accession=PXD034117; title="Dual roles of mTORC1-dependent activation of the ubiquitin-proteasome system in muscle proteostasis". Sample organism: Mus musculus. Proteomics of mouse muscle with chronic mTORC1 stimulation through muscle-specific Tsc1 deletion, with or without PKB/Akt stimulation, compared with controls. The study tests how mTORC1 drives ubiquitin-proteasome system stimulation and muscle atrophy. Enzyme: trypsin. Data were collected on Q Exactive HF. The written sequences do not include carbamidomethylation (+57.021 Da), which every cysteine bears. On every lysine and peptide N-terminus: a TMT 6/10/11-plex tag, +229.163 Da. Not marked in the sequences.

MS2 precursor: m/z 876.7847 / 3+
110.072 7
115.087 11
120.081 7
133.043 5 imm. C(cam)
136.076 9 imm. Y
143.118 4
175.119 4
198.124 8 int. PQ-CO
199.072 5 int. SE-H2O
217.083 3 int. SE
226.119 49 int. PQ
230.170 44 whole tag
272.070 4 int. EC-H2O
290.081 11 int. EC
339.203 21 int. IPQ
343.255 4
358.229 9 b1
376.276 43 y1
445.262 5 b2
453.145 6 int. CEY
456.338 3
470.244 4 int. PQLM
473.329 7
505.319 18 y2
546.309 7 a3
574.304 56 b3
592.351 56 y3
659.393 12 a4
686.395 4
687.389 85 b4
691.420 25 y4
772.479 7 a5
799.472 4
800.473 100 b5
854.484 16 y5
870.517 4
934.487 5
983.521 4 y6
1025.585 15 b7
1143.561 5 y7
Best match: QSEIIPQLMSECEYVSEK (prob. 99%)
Chemical formula: C108[13C]8H188N24[15N]2O38S2 | Error: +3.6 ppm | Intensity explained: 91% | Backbone bonds with an ion: 13 of 17 | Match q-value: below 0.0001 | Precursor neutral mass: 2627.332 Da | Residues the ladder does not order: P6-Q7, L8-E11